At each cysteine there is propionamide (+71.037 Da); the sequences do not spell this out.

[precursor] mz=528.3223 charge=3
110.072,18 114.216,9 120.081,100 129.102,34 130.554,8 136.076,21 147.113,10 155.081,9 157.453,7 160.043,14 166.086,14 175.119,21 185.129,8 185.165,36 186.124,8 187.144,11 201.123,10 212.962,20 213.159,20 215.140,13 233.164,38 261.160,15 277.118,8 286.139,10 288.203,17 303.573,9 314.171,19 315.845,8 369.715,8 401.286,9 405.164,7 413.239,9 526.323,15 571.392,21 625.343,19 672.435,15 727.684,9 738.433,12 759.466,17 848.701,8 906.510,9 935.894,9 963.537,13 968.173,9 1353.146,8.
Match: VLAELVQASTGLLIR (prob. 0.99)
Molecular formula: C71H127N19O21 | Error: -0.2 ppm | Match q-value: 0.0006 | Protein match: Ectonucleoside triphosphate diphosphohydrolase 8 (ENTPD8, A0JND9) | Protein's organism: Bos taurus | Residues whose order the peaks leave open: V1-L2, A3-E4, V6-A8, G11-L12
What each peak is:
* 175.119 = y1 +R
* 288.203 = y2 +I
* 401.286 = y3 +L
* 571.392 = y5 +GL
* 672.435 = y6 +T
* 759.466 = y7 +S
* 213.159 = b2 +VL
* 413.239 = b4 +AE
* 526.323 = b5 +L
* 185.165 = a2
* 314.171 = int(LAE)

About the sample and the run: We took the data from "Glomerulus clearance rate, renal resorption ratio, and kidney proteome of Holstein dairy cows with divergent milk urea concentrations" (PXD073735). Species: Bos taurus. Kidney cortex and medulla powder was lysed, separated by SDS-PAGE, and each lane cut into 10 slices for in-gel trypsin digestion. Peptides were run on EASY-nLC 1200 C18 nanoLC with a Q Exactive HF Orbitrap; slice data merged per animal. Experimental condition: strain: German Holstein; material: kidney cortex and medulla; medium: total mixed ration, 15% crude protein. The protein sample was treated with trypsin for digestion. The instrument used was Q Exactive HF.